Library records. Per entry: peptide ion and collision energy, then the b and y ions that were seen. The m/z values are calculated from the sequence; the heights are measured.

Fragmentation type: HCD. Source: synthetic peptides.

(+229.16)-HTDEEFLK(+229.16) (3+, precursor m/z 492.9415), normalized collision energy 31
pic 184.118 intensité 1 <b1²⁺>
pic 234.642 intensité 2 <b2²⁺>
pic 245.184 intensité 5 <y2²⁺>
pic 292.156 intensité 40 <b3²⁺>
pic 318.718 intensité 2 <y3²⁺>
pic 356.677 intensité 41 <b4²⁺>
pic 367.229 intensité 12 <b1>
pic 376.276 intensité 100 <y1>
pic 421.198 intensité 63 <b5²⁺>
pic 468.277 intensité 6 <b2>
pic 489.360 intensité 86 <y2>
pic 494.732 intensité 12 <b6²⁺>
pic 583.304 intensité 21 <b3>
pic 636.428 intensité 37 <y3>
pic 712.346 intensité 19 <b4>
pic 765.471 intensité 7 <y4>
pic 841.389 intensité 46 <b5>
pic 894.513 intensité 3 <y5>
pic 988.457 intensité 12 <b6>

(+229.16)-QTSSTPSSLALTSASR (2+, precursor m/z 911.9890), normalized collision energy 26
pic 175.119 intensité 27 <y1>
pic 262.151 intensité 5 <y2>
pic 333.188 intensité 6 <y3>
pic 358.229 intensité 100 <b1>
pic 420.220 intensité 13 <y4>
pic 459.276 intensité 40 <b2>
pic 521.268 intensité 16 <y5>
pic 545.299 intensité 2 <y11²⁺>
pic 546.308 intensité 28 <b3>
pic 595.822 intensité 10 <y12²⁺>
pic 633.341 intensité 33 <b4>
pic 634.352 intensité 21 <y6>
pic 705.389 intensité 14 <y7>
pic 734.388 intensité 89 <b5>
pic 818.473 intensité 5 <y8>
pic 905.505 intensité 7 <y9>
pic 918.473 intensité 6 <b7>
pic 992.537 intensité 5 <y10>
pic 1005.505 intensité 11 <b8>
pic 1089.590 intensité 86 <y11>
pic 1118.589 intensité 12 <b9>
pic 1189.626 intensité 17 <b10>
pic 1190.638 intensité 26 <y12>
pic 1277.670 intensité 21 <y13>
pic 1302.710 intensité 16 <b11>
pic 1364.702 intensité 30 <y14>
pic 1403.758 intensité 8 <b12>
pic 1465.749 intensité 52 <y15>
pic 1490.790 intensité 3 <b13>

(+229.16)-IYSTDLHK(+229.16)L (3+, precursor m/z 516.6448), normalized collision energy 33
pic 313.713 intensité 67 <y3²⁺>
pic 343.254 intensité 9 <b1>
pic 370.255 intensité 50 <y4²⁺>
pic 427.768 intensité 3 <y5²⁺>
pic 478.292 intensité 2 <y6²⁺>
pic 489.360 intensité 96 <y2>
pic 506.318 intensité 8 <b2>
pic 521.808 intensité 2 <y7²⁺>
pic 530.287 intensité 21 <b7²⁺>
pic 593.350 intensité 7 <b3>
pic 603.340 intensité 6 <y8²⁺>
pic 626.419 intensité 31 <y3>
pic 694.397 intensité 5 <b4>
pic 739.503 intensité 2 <y4>
pic 809.424 intensité 100 <b5>
pic 854.530 intensité 2 <y5>
pic 922.508 intensité 36 <b6>

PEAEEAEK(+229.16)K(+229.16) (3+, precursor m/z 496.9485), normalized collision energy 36
pic 227.103 intensité 31 <b2>
pic 298.140 intensité 9 <b3>
pic 367.270 intensité 12 <y2²⁺>
pic 376.276 intensité 11 <y1>
pic 427.182 intensité 4 <b4>
pic 431.792 intensité 9 <y3²⁺>
pic 467.310 intensité 25 <y4²⁺>
pic 531.832 intensité 34 <y5²⁺>
pic 556.225 intensité 1 <b5>
pic 596.353 intensité 32 <y6²⁺>
pic 631.871 intensité 100 <y7²⁺>
pic 696.393 intensité 65 <y8²⁺>
pic 733.534 intensité 2 <y2>
pic 862.576 intensité 1 <y3>